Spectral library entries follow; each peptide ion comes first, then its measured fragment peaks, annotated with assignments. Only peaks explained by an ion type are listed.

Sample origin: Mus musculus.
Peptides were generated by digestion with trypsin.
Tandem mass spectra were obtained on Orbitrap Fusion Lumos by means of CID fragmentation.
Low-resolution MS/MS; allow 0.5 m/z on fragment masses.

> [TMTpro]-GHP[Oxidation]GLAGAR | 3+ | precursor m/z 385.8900
-----
Mz: 250.15, rel: 0.09, assignment: b2++
Mz: 303.25, rel: 0.09, assignment: y3
Mz: 329.37, rel: 1.00, assignment: y7++
Mz: 335.28, rel: 0.15, assignment: b4++
Mz: 362.24, rel: 0.07, assignment: b1
Mz: 363.19, rel: 0.01, assignment: b1 isotope
Mz: 374.22, rel: 0.15, assignment: y4
Mz: 375.35, rel: 0.02, assignment: y4 isotope
Mz: 427.36, rel: 0.07, assignment: b6++
Mz: 455.91, rel: 0.04, assignment: b7++
Mz: 471.24, rel: 0.05, assignment: a2
Mz: 487.23, rel: 0.07, assignment: y5
Mz: 488.35, rel: 0.03, assignment: y5 isotope
Mz: 491.31, rel: 0.03, assignment: b8++
Mz: 499.32, rel: 0.53, assignment: b2
Mz: 544.25, rel: 0.07, assignment: y6
Mz: 545.25, rel: 0.01, assignment: y6 isotope
Mz: 657.34, rel: 0.09, assignment: y7
Mz: 658.18, rel: 0.02, assignment: y7 isotope
-----
Conf.: high, 90%